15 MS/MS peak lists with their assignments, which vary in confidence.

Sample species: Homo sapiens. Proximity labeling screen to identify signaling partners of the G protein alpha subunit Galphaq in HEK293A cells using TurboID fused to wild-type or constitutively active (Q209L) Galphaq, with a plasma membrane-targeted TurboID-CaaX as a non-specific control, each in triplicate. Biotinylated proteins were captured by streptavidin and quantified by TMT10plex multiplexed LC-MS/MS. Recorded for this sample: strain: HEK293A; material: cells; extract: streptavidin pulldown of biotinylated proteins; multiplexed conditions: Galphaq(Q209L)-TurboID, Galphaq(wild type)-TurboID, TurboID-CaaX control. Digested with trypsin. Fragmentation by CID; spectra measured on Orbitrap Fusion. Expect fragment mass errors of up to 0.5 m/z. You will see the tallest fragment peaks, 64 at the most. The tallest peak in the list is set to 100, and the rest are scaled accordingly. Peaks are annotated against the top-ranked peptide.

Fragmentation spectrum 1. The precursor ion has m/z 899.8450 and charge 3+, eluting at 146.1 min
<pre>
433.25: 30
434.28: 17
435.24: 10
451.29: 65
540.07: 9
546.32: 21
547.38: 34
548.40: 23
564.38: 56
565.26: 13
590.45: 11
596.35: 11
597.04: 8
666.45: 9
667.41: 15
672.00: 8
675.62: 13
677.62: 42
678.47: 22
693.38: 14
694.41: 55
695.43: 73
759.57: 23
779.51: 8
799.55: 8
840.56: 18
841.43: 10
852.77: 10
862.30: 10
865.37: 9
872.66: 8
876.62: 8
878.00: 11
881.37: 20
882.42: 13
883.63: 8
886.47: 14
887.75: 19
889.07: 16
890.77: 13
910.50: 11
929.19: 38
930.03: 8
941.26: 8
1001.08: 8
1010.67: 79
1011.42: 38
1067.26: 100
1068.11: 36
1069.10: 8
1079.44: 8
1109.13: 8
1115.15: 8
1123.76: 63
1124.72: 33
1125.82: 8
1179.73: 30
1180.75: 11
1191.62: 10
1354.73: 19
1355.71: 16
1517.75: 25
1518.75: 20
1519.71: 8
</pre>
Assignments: 1067.26 b15++; 1010.67 b14++; 451.29 y1; 1123.76 b16++; 564.38 y2; 677.62 y3; 929.19 b13++; 547.38 y2-NH3; 1179.73 y7; 433.25 y1-H2O; 1517.75 b10; 759.57 b10++; 678.47 y3 isotope; 546.32 y2-H2O; 1518.75 b10 isotope; 1354.73 b9; 840.56 y4; 1355.71 b9 isotope; 565.26 y2 isotope; 590.45 y7++; 910.50 b5; 596.35 b8++; 1180.75 y7 isotope; 841.43 y4 isotope; 1191.62 b8; 872.66 b12++; 672.00 y8++
Peptide call: [TMTpro]-SLNQYPALYYPELYILK[TMTpro] selected as M+1
Reliability: 98%

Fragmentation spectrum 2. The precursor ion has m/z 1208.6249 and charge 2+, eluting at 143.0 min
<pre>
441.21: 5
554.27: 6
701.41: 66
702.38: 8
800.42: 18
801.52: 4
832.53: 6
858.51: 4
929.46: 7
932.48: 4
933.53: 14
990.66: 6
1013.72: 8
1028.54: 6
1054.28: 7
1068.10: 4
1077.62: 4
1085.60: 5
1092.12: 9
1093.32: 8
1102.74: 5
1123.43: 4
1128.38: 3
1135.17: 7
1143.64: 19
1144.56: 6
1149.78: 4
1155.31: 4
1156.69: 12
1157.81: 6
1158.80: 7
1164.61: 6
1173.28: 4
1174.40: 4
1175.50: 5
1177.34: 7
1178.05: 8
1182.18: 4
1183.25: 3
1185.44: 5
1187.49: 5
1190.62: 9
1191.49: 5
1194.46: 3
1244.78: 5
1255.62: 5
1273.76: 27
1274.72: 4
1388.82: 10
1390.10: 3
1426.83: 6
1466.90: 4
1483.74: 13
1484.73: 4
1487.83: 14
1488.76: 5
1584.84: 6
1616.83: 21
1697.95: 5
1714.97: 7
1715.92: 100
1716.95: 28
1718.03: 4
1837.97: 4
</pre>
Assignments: 1715.92 b14; 701.41 y6 or b4-H2O; 1716.95 b14 isotope; 1273.76 b10; 1616.83 b13; 1143.64 y10; 800.42 y7; 933.53 b6; 1487.83 b12; 1483.74 y14; 1156.69 b9-H2O; 1388.82 b11; 929.46 y8; 1144.56 y10 isotope; 1028.54 y9; 1426.83 y13; 990.66 b7; 1157.81 b9-H2O isotope; 1584.84 y15; 832.53 b5; 1255.62 b10-H2O; 1488.76 b12 isotope; 1274.72 b10 isotope; 1484.73 y14 isotope; 801.52 y7 isotope
Peptide call: [TMTpro]-LEGDLTGPSVDVEVPDVELE
Reliability: 99%

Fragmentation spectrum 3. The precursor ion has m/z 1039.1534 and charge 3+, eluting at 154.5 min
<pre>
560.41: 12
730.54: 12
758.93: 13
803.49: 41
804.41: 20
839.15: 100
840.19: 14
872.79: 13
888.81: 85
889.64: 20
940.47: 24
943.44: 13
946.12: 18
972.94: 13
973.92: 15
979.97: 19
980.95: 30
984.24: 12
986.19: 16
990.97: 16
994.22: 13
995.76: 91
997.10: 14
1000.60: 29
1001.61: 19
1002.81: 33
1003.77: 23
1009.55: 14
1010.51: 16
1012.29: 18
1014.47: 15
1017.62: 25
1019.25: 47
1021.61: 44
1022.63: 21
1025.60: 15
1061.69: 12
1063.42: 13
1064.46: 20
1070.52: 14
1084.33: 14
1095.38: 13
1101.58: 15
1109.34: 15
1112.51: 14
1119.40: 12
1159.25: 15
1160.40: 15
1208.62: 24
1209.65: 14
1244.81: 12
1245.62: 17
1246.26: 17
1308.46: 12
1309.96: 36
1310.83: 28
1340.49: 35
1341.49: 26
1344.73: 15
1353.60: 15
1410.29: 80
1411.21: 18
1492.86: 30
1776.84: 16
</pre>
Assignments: 839.15 b14++; 888.81 b15++; 803.49 b13++; 1309.96 b22++; 1340.49 y11; 1002.81 b17++; 1341.49 y11 isotope; 946.12 b16++; 1353.60 b23++; 1112.51 y9; 1095.38 y9-NH3; 730.54 b5; 560.41 b3
Peptide call: [TMTpro]-AALGLQDSDDEDAAVDIDEQIESMFN
Reliability: 60%
Other contenders: another sequence or form (40%)

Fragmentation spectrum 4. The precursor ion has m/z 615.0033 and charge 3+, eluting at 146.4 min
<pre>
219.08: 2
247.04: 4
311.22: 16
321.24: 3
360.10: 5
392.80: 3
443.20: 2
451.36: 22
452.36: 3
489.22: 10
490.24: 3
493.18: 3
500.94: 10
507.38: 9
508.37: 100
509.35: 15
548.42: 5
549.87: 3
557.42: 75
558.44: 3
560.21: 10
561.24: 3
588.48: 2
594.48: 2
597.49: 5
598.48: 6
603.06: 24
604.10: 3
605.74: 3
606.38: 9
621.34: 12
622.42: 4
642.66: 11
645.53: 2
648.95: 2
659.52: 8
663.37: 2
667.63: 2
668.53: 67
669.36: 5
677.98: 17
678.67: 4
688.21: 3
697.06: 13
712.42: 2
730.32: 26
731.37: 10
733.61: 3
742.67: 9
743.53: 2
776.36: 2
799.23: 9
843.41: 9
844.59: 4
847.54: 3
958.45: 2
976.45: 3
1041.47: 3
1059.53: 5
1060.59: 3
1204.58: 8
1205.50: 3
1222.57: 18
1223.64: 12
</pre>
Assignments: 508.37 y2; 557.42 y7++; 668.53 b12++; 730.32 b7; 603.06 b11-H2O++; 451.36 y1; 1222.57 b11; 677.98 y10++; 311.22 y3++; 509.35 y2 isotope; 697.06 b13++; 621.34 y3; 1223.64 b11 isotope; 642.66 y9++; 500.94 y6++; 560.21 b5; 731.37 b7 isotope; 489.22 b4; 799.23 y12++; 843.41 b8; 742.67 y11++; 659.52 b12-H2O++; 1204.58 b11-H2O; 548.42 y7-H2O++; 360.10 b3; 1059.53 b10; 622.42 y3 isotope; 247.04 b2; 844.59 b8 isotope; 452.36 y1 isotope; 392.80 y4++; 1205.50 b11-H2O isotope; 490.24 b4 isotope; 561.24 b5 isotope; 1041.47 b10-H2O; 1060.59 b10 isotope; 958.45 b9; 219.08 a2
Peptide call: DMLEAGILDTYLGK[TMTpro]
Reliability: 99%

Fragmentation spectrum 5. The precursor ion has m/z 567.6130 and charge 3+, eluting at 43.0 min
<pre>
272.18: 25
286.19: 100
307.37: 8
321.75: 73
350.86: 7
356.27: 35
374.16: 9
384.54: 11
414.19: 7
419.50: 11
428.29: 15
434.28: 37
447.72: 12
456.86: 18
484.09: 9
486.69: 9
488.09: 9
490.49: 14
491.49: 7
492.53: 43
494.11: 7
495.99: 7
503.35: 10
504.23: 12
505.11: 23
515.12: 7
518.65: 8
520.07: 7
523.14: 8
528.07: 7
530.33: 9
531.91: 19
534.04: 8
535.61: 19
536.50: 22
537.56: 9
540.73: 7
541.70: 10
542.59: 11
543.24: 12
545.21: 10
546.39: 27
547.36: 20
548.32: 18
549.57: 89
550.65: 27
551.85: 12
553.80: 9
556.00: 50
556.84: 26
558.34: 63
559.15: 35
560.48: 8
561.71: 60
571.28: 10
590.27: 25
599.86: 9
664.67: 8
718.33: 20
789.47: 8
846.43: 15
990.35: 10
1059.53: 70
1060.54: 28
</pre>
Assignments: 286.19 b2++ or y3-NH3; 321.75 b3++; 1059.53 y12; 561.71 precursor-H2O+++; 556.00 b9++; 492.53 b8++; 434.28 b1; 356.27 b4++ or y4-H2O; 1060.54 y12 isotope; 590.27 y6; 718.33 y7; 456.86 b7++; 428.29 b6++; 846.43 y9; 447.72 b7-H2O++; 543.24 a2; 571.28 b2; 990.35 y11; 503.35 y5; 374.16 y4; 530.33 y12++; 599.86 b10++; 789.47 y8; 664.67 b11++; 350.86 y7-H2O++; 495.99 y11++
Peptide call: [TMTpro]-EHAS[Dehydrated]GSGAQSEAAGR
Reliability: 85%
Other contenders: another sequence or form (15%)

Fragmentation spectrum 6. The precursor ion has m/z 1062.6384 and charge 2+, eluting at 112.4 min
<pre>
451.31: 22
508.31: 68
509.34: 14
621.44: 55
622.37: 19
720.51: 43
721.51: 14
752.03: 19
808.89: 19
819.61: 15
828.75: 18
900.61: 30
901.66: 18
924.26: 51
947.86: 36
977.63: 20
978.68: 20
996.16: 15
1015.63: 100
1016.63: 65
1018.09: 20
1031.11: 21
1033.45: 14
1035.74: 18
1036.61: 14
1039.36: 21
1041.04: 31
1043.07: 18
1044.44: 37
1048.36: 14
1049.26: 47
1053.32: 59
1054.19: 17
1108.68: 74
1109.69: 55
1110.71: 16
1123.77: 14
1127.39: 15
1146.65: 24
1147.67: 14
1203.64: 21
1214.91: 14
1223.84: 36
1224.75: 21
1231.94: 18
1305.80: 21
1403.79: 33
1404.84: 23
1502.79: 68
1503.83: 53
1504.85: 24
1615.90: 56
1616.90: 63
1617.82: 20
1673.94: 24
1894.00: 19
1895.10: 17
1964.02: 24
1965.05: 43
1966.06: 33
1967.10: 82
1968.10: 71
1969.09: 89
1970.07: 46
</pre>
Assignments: 1015.63 b3; 1108.68 y8; 1502.79 b8; 508.31 y2; 1016.63 b3 isotope; 1616.90 b9 isotope; 1053.32 precursor-H2O++; 1615.90 b9; 621.44 y3; 1109.69 y8 isotope; 1503.83 b8 isotope; 720.51 y4; 1223.84 y9; 1403.79 b7; 900.61 b2; 1146.65 b4; 1404.84 b7 isotope; 451.31 y1; 1224.75 y9 isotope; 1203.64 b5; 977.63 y7; 752.03 b8++; 622.37 y3 isotope; 901.66 b2 isotope; 828.75 y10++; 819.61 y5; 721.51 y4 isotope; 509.34 y2 isotope; 1147.67 b4 isotope
Peptide call: [TMTpro]-YK[TMTpro]DMGTVVLGK[TMTpro] selected as M+1
Reliability: 99%

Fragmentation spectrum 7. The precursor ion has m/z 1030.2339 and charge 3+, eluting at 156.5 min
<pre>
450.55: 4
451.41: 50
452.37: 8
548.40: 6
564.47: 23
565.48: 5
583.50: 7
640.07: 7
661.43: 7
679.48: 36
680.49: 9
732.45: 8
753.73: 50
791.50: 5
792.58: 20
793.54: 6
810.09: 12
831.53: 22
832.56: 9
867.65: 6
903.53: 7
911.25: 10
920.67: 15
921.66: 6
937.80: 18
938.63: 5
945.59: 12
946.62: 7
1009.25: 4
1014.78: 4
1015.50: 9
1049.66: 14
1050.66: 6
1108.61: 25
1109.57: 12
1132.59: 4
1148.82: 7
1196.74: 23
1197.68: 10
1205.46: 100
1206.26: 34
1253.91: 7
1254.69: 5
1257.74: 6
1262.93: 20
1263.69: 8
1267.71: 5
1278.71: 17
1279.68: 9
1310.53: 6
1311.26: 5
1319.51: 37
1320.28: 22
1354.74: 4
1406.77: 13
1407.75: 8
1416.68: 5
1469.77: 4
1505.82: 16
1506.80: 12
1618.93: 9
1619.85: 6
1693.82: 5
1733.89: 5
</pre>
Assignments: 1205.46 b19++; 753.73 b11++; 451.41 y1; 1319.51 b21++; 679.48 y3; 1108.61 b7; 564.47 y2; 1196.74 y7; 831.53 b5; 792.58 y4; 1262.93 b20++; 937.80 b15-H2O++; 1278.71 b9 or y20++; 1505.82 b11; 920.67 y5; 1049.66 y6; 1406.77 b10; 810.09 b12++; 945.59 b6; 1109.57 b7 isotope; 1506.80 b11 isotope; 911.25 b14++; 1197.68 y7 isotope; 680.49 y3 isotope; 1618.93 b12; 832.56 b5 isotope; 732.45 b4; 1407.75 b10 isotope; 452.37 y1 isotope; 1148.82 b18++; 903.53 y5-NH3; 1253.91 b20-H2O++; 1619.85 b12 isotope; 793.54 y4 isotope; 1050.66 y6 isotope; 921.66 y5 isotope; 867.65 b13++; 565.48 y2 isotope; 1267.71 y8; 1733.89 b13; 1469.77 y10; 1354.74 y9
Peptide call: [TMTpro]-VQEAVNYGLQVLDSAFEQLDIK[TMTpro] selected as M+1
Reliability: 90%

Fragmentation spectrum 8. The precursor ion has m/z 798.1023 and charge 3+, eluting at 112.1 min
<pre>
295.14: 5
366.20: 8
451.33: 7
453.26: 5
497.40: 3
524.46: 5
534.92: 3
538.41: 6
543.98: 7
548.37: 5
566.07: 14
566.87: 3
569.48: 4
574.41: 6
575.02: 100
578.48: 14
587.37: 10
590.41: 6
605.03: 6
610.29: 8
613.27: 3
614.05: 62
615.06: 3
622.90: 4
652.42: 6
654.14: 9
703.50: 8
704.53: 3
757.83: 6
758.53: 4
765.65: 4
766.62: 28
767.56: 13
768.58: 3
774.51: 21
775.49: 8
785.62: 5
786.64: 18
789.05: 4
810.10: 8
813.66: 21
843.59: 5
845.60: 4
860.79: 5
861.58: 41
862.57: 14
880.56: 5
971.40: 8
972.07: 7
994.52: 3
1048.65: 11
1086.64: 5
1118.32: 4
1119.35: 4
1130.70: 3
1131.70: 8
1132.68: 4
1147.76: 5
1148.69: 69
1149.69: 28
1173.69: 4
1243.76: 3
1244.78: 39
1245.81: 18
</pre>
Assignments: 575.02 y8++; 1148.69 y8; 614.05 b10-H2O++; 861.58 b6; 1244.78 b10; 766.62 y12++; 1149.69 y8 isotope; 774.51 b5; 813.66 b14++; 1245.81 b10 isotope; 578.48 b9-H2O++; 587.37 b9++; 654.14 y10++; 1131.70 y8-NH3; 610.29 y9++; 810.10 y13++; 703.50 b4; 775.49 b5 isotope; 451.33 y1; 538.41 y2; 652.42 y3; 590.41 b3; 1086.64 b8; 843.59 b6-H2O; 880.56 y5; 622.90 b10++; 1173.69 b9; 845.60 y14++; 1132.68 y8-NH3 isotope; 1130.70 y8-H2O; 704.53 b4 isotope
Peptide call: [TMTpro]-N[Deamidated]GILASPQSAPGNLDNSK[TMTpro]
Reliability: 95%

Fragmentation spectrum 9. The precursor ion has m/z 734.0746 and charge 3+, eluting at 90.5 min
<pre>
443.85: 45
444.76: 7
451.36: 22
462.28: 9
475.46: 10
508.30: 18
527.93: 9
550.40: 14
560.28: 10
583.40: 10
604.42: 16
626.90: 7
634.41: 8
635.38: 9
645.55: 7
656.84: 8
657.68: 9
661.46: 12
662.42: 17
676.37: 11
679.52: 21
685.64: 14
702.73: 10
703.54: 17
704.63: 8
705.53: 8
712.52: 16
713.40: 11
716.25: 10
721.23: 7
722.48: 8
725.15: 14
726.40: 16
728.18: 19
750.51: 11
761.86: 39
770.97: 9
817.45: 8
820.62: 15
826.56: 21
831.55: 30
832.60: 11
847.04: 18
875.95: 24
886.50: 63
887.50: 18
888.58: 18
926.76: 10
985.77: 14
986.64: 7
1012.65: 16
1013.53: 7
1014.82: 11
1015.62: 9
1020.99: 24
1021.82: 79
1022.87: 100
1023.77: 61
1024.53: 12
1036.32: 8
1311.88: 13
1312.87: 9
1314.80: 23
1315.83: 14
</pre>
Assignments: 886.50 y6; 443.85 y6++; 831.55 b5; 1314.80 b10; 451.36 y1; 728.18 precursor-H2O+++; 887.50 y6 isotope; 508.30 y2 or y7++; 847.04 b14++; 703.54 b4; 604.42 b3; 685.64 y11++; 1315.83 b10 isotope; 832.60 b5 isotope; 475.46 b2; 527.93 b8-H2O++; 817.45 y5; 656.84 y10++; 704.63 b4 isotope; 645.55 y3; 721.23 b12++
Peptide call: [TMTpro]-AVEVQGPSLES[Dehydrated]GDHGK[TMTpro]
Reliability: 85%
Other contenders: [TMTpro]-AVEVQGPSLESGD[Dehydrated]HGK[TMTpro] (5%)

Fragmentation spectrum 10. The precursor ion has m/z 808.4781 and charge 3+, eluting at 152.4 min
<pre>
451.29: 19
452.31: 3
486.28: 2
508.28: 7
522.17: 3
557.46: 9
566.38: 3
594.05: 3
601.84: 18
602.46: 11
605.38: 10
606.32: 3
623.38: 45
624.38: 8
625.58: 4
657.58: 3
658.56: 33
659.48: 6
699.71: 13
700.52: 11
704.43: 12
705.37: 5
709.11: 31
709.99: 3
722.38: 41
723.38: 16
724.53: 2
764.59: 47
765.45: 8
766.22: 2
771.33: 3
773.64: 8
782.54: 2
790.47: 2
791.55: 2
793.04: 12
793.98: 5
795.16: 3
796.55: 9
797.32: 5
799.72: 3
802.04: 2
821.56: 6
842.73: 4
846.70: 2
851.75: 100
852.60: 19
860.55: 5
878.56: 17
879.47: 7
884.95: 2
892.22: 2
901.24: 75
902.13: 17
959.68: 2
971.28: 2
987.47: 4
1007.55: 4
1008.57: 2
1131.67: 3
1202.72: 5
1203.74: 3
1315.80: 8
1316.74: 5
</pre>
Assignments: 851.75 b14++; 901.24 b15++; 764.59 b12-H2O++; 623.38 y3; 722.38 y4; 658.56 b10++; 709.11 b11++; 451.29 y1; 601.84 b9++; 878.56 y6; 723.38 y4 isotope; 793.04 b13-H2O++; 704.43 y4-H2O; 605.38 y3-H2O; 624.38 y3 isotope; 1315.80 b10; 773.64 b12++; 879.47 y6 isotope; 508.28 y2; 821.56 y5; 1202.72 b9; 1316.74 b10 isotope; 860.55 y6-H2O; 1007.55 y7; 1203.74 b9 isotope; 452.31 y1 isotope; 1131.67 b8; 959.68 b6; 802.04 b13++; 1008.57 y7 isotope
Peptide call: [TMTpro]-SVLLELTAALTEGVVN[Deamidated]GK[TMTpro]
Reliability: 98%

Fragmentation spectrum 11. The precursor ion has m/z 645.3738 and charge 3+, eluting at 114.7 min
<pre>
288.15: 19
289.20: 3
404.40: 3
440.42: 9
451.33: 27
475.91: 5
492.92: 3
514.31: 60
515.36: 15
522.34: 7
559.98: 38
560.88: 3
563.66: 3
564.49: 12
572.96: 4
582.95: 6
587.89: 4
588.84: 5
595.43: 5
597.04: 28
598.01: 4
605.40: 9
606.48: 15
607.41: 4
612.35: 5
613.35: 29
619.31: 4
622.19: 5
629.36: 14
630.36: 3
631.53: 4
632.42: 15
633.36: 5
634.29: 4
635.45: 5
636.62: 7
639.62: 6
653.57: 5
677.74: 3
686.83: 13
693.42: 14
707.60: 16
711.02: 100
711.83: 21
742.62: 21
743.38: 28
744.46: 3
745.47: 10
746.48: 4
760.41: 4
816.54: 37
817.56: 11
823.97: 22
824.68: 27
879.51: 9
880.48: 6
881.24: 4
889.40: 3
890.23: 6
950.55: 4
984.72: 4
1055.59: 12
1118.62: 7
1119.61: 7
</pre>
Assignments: 711.02 b11++; 514.31 y4; 559.98 y10++; 816.54 b5; 597.04 b9++; 823.97 b13++; 288.15 y2; 707.60 y13-H2O++; 515.36 y4 isotope; 632.42 b3; 629.36 y5; 1055.59 b8; 817.56 b5 isotope; 745.47 b4; 440.42 y7++; 879.51 y7; 1118.62 y10; 1119.61 y10 isotope; 633.36 b3 isotope; 612.35 y5-NH3; 653.57 b10++; 595.43 y11++; 475.91 y8++; 746.48 b4 isotope; 950.55 y8; 984.72 b7; 630.36 y5 isotope; 492.92 b7++; 404.40 b1
Peptide call: [TMTpro]-VVEIAPAAHLDPQ[Deamidated]LR
Reliability: 98%

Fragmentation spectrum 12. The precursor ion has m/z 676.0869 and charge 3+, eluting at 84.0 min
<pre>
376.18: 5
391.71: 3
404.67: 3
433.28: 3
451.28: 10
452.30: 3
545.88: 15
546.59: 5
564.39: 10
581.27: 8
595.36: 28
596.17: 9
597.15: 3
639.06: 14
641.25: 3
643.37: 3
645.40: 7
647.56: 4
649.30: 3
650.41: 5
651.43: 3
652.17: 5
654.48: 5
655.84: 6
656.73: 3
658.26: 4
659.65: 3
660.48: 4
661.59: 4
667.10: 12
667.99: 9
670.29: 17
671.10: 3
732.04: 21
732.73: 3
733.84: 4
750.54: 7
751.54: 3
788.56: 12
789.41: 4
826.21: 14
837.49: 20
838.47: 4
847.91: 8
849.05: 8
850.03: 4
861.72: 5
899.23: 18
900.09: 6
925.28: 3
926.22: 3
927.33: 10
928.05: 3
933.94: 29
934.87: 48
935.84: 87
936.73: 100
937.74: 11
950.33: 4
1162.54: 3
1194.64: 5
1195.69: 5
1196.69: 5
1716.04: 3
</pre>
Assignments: 936.73 y6; 595.36 b6++; 732.04 b9++; 837.49 y5; 670.29 precursor-H2O+++; 545.88 b5++; 826.21 y10++; 639.06 b7++; 788.56 b10++; 937.74 y6 isotope; 451.28 y1; 564.39 y2; 581.27 y8++; 750.54 y4; 376.18 b1; 838.47 y5 isotope; 452.30 y1 isotope; 751.54 y4 isotope
Peptide call: [TMTpro]-AK[TMTpro]GPQVSGELK[TMTpro]
Reliability: 99%

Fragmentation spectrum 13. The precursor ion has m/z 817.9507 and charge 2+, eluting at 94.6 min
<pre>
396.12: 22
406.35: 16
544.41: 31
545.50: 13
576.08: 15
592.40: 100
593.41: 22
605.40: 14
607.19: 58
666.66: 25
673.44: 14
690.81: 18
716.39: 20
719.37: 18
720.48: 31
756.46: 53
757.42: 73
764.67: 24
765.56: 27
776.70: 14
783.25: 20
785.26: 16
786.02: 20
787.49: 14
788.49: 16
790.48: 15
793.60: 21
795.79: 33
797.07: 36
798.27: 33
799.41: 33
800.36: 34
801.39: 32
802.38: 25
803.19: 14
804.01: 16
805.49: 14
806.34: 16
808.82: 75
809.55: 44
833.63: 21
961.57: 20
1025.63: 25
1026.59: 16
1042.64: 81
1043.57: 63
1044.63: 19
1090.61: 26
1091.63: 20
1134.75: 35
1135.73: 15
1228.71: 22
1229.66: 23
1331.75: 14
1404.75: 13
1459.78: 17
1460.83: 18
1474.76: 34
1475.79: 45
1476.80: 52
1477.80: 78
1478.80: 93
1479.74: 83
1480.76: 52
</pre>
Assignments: 592.40 b3; 1042.64 y8; 808.82 precursor-H2O++; 1043.57 y8 isotope; 544.41 y4; 720.48 b4; 1090.61 b7; 1025.63 y8-NH3; 593.41 b3 isotope; 1228.71 y10; 833.63 b5; 1091.63 b7 isotope; 961.57 b6; 1460.83 b10 isotope; 1459.78 b10; 406.35 b1; 1026.59 y8-NH3 isotope; 1331.75 b9; 805.49 a5; 673.44 y5; 545.50 y4 isotope
Peptide call: [TMTpro]-TADQLQEQLQR selected as M+1
Reliability: 99%

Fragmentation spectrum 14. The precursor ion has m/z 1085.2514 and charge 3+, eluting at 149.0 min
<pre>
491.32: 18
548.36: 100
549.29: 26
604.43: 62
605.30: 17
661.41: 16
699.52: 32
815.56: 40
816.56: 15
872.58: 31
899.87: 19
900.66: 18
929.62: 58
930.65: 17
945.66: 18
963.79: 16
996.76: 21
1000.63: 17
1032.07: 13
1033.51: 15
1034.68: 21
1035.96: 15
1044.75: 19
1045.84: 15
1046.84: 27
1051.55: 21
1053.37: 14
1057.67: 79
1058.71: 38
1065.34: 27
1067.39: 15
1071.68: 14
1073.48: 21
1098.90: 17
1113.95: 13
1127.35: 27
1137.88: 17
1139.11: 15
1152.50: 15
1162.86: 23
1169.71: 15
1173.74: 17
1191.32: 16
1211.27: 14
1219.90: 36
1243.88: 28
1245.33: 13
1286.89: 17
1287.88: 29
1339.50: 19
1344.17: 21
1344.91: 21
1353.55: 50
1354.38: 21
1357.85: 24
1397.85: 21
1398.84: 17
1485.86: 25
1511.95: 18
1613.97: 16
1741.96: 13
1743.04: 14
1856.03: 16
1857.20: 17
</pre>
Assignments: 548.36 y4; 1057.67 y11; 604.43 b2; 929.62 y9; 1353.55 b24++; 815.56 y7; 1058.71 y11 isotope; 1219.90 b21++; 699.52 y14++; 872.58 y8; 1287.88 b23-H2O++; 1243.88 y12; 1127.35 b18++; 549.29 y4 isotope; 1485.86 b10; 1357.85 b9; 1162.86 b19++; 996.76 b16-H2O++; 1397.85 y14; 1044.75 b6; 945.66 b5; 491.32 b1; 1511.95 y16; 1857.20 b14 isotope; 605.30 b2 isotope; 1398.84 y14 isotope; 1000.63 y10; 1286.89 b8; 930.65 y9 isotope; 1098.90 b17++; 1173.74 b7; 1191.32 b20++; 1613.97 b11; 661.41 y5; 1856.03 b14; 816.56 y7 isotope; 1045.84 b6 isotope; 1743.04 b12 isotope; 1741.96 b12
Peptide call: [TMTpro]-WLPPFVELAQQQGGPGWGAGGPGLPLYR selected as M+1
Reliability: 90%

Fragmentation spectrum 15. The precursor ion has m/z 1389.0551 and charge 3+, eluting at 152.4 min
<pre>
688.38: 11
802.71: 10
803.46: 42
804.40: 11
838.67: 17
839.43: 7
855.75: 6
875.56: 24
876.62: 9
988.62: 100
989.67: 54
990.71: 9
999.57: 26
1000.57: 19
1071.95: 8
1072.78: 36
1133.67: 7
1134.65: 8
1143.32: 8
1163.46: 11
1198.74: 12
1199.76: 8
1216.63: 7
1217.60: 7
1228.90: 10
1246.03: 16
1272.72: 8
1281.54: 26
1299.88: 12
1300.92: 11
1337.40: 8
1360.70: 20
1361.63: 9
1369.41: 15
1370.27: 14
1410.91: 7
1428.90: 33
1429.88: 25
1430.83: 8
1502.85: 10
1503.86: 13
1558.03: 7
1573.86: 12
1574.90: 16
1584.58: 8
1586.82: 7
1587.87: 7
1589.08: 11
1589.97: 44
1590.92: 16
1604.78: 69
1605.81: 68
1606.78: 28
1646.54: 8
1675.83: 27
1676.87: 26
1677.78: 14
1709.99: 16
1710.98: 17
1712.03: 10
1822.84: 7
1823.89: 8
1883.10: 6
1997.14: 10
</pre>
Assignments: 988.62 b6; 1604.78 y15; 1605.81 y15 isotope; 989.67 b6 isotope; 803.46 y7; 1428.90 b10; 1675.83 y16; 999.57 y9; 1676.87 y16 isotope; 1281.54 b21++; 1429.88 b10 isotope; 875.56 b5; 1360.70 y13; 1000.57 y9 isotope; 838.67 y16++; 1710.98 b13 isotope; 1246.03 b20++; 1709.99 b13; 1574.90 b27-H2O++; 1369.41 y26++; 1503.86 b26++; 1299.88 b9; 1198.74 b8; 1300.92 b9 isotope; 804.40 y7 isotope; 688.38 y6; 1163.46 b19-H2O++; 1228.90 y23++; 876.62 b5 isotope; 1361.63 y13 isotope; 1823.89 y17 isotope; 1199.76 b8 isotope; 1133.67 y21-H2O++; 1822.84 y17; 1586.82 y15-H2O; 1216.63 y11; 1410.91 b10-H2O; 1587.87 y15-H2O isotope; 855.75 b13++
Peptide call: [TMTpro]-QELSLLPLTEPAITANFSLFAPFGSGC[Carbamidomethyl]PVN[Deamidated]GQSQLR
Reliability: 85%
Other contenders: another sequence or form (15%)